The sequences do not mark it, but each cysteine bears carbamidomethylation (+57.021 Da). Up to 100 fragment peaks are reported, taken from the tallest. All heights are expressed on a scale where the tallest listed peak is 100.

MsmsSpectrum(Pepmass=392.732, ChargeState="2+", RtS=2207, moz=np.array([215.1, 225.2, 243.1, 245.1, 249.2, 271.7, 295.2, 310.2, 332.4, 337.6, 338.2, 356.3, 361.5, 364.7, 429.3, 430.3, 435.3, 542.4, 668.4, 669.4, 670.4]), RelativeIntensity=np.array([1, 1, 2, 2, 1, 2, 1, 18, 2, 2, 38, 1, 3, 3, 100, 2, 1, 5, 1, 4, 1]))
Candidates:
1) ELIPNAK 0.95
PTMs: none
Bond coverage: 3 of 6
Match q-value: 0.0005
Source protein: Acetate kinase (ackA, Q600F0)
Residues: 135-141
Organism: Mesomycoplasma hyopneumoniae
Annotation:
y4+	429.3
b3-H2O+	338.2
y5+	542.4
y3+	332.4
y4+ isotope	430.3
y5++	271.7
b3+	356.3
b4-H2O+	435.3

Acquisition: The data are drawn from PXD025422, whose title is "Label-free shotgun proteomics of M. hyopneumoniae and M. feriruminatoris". Species in the dataset: Mesomycoplasma hyopneumoniae 232 and Mycoplasma feriruminatoris. Recorded for this sample: strain: 232; material: cells; medium: Hayflick medium without glucose with 0.5% sodium pyruvate; time: 48 h growth. Protease used: trypsin. Instrument used: LTQ Orbitrap Velos. Fragmentation used: CID. MS2 resolution: low (0.5 m/z tolerance).